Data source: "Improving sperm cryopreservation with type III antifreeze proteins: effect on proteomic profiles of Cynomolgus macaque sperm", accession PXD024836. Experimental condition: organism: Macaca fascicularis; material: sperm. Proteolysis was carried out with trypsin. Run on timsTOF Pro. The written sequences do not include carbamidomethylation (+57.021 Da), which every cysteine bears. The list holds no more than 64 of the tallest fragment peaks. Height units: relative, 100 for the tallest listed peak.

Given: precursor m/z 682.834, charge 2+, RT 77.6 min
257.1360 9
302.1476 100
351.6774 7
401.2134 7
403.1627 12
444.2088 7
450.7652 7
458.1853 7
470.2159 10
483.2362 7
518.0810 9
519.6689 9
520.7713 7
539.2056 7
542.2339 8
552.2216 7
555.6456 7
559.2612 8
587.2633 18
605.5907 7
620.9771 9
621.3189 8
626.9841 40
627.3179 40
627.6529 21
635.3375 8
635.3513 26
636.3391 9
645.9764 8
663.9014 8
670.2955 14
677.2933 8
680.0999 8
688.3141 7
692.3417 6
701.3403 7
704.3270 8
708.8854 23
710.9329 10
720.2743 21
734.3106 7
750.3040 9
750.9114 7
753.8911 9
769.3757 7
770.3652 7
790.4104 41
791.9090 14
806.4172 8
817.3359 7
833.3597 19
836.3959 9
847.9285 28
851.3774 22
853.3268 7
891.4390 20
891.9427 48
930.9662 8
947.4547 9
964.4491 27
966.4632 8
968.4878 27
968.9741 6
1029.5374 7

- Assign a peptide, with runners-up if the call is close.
  QESEITYLVPW (confidence 99%)

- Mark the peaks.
  y2 = 302.1476, b8 = 964.4491, b7 = 851.3774, b7-H2O = 833.3597, b5 = 587.2633, b6-H2O = 670.2955, b6 = 688.3141, y3 = 401.2134

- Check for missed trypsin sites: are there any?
  None present.

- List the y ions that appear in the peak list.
  y2 and y3.

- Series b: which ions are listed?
  b5, b6, b7 and b8.